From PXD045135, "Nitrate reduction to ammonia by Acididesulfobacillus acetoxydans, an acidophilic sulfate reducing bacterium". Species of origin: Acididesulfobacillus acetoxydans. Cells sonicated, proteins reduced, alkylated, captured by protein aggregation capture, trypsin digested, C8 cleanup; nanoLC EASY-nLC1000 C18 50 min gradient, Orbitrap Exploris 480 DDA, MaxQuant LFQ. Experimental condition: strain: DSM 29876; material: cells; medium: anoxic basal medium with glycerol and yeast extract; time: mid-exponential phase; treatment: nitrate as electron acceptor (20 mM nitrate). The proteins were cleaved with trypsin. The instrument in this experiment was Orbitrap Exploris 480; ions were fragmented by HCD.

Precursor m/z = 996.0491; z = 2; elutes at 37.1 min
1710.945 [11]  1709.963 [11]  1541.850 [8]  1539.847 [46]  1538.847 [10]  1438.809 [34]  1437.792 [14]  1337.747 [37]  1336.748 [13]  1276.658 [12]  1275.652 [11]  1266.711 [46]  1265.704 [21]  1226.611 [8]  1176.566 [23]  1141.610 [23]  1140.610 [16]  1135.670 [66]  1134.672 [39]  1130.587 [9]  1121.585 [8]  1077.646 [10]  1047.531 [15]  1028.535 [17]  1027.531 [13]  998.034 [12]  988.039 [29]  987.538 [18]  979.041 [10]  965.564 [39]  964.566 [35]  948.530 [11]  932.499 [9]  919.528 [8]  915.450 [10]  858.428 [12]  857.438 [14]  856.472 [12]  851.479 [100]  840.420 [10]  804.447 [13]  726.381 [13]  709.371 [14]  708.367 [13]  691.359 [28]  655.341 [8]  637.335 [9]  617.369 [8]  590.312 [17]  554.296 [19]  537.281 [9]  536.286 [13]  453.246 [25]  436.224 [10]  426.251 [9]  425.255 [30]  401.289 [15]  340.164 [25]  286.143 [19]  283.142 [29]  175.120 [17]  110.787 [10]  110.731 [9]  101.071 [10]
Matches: {"PGQGLTTAMGILPHTDLIR": "confident"}
Modifications: none | Mass error: +8.4 ppm | Backbone bonds with an ion: 13 of 18 | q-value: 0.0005 | Source protein: Uroporphyrinogen decarboxylase (URO-D) (DEACI_2562, A0A8S0X5Z3) | Organism: Acididesulfobacillus acetoxydans | Peptide ends: one end was not made by the enzyme
Peaks accounted for: y1 = 175.120; y3 = 401.289; y5 = 617.369; y7 = 851.479; y8 = 964.566; y9 = 1077.646; y10 = 1134.672; y11 = 1265.704; y12 = 1336.748; y13 = 1437.792; y14 = 1538.847; b3 = 283.142; b4 = 340.164; b5 = 453.246; b6 = 554.296; b7 = 655.341; b8 = 726.381; b11 = 1027.531; b12 = 1140.610; b5-NH3 = 436.224; b6-H2O = 536.286; b7-H2O = 637.335; b8-H2O = 708.367; a5 = 425.255; precursor-NH3(2+) = 987.538; imm(Q) = 101.071; y8+i = 965.564; precursor-NH3(2+)+i = 988.039